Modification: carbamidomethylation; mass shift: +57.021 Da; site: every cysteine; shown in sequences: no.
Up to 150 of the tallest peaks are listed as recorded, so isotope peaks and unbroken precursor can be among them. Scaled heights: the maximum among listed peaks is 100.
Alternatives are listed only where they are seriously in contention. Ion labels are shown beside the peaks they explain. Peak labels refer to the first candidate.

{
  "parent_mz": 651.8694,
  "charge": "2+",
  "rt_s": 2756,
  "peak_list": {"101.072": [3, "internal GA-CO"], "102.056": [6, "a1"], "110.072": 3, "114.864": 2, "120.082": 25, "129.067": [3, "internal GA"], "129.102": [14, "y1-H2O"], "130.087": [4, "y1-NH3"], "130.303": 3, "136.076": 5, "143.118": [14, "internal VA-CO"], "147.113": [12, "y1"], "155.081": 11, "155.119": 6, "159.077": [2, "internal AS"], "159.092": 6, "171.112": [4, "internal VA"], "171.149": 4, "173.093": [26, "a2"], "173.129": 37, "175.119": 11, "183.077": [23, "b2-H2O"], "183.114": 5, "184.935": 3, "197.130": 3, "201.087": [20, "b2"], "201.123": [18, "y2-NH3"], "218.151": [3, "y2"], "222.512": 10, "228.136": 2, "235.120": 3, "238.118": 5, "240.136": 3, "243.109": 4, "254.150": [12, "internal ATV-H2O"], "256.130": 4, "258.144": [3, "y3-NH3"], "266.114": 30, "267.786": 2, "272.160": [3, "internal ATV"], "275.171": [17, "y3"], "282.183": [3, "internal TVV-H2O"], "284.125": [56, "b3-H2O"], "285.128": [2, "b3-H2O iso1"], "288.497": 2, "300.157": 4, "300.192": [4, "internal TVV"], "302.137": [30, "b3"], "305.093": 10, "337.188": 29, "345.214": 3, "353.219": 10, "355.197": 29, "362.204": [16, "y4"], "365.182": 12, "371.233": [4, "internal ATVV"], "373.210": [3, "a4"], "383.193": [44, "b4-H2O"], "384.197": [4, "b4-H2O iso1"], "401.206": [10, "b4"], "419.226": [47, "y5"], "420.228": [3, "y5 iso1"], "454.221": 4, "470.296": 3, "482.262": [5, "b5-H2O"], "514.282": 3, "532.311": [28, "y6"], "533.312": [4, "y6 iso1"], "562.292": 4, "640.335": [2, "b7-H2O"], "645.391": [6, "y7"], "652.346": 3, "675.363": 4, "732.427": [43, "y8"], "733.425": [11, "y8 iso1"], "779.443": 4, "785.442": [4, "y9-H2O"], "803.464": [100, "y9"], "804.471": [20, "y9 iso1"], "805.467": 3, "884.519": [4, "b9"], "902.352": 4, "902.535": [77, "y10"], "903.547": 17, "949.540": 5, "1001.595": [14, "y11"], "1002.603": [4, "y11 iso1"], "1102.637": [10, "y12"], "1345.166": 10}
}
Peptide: EATVVASLLGSGAK [confident, 99%]
Elemental formula: C56H99N15O20; Precursor mass error: +4.0 ppm; Bond coverage: 12 of 13; Protein's organism: Sordaria macrospora; Measured neutral mass: 1301.724 Da

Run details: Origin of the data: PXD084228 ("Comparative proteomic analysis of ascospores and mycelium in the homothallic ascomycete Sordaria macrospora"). The sample was obtained from Sordaria macrospora. The sample: genotype: wild type; medium: SWG medium. The digesting enzyme was trypsin. MS instrument: Q Exactive HF | fragmentation: HCD.